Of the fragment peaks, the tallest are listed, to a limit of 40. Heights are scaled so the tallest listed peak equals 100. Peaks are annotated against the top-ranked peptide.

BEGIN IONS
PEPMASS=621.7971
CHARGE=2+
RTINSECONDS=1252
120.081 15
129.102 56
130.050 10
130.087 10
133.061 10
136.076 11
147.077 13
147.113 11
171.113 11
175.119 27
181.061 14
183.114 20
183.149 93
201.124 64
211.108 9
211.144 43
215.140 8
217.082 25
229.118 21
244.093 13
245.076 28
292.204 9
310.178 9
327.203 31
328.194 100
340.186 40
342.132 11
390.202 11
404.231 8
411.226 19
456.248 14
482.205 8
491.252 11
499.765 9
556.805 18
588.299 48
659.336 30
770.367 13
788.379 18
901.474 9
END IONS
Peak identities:
- 133.061: y1
- 390.202: y3
- 491.252: y4
- 588.299: y5
- 659.336: y6
- 788.379: y7
- 901.474: y8
- 499.765: y9²⁺
- 245.076: b2
- 342.132: b3
- 244.093: y2-H2O
- 770.367: y7-H2O
- 217.082: a2
- 327.203: internal-PTK
- 340.186: internal-EPL
- 411.226: internal-PLEA
- 456.248: internal-PTKE
Sequence: DEPLEAPTKEN
Certainty: 99%
Calculated monoisotopic mass: 1241.5776 Da | Source protein: Erlin-2 (Erlin2, Q8BFZ9) | Position in protein: 330-340

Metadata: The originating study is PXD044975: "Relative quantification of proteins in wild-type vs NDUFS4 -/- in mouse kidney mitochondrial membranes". The specimen is from Mus musculus. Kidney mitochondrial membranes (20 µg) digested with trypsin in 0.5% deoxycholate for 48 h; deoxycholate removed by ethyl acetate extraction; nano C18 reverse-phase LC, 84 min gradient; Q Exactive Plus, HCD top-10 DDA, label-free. Sample conditions: material: kidney mitochondrial membranes; genotype: Ndufs4 knockout (-/-); health: Leigh syndrome model; time: age 4-5 weeks. Proteins were subjected to digestion with trypsin. The technique used to fragment the peptides was HCD.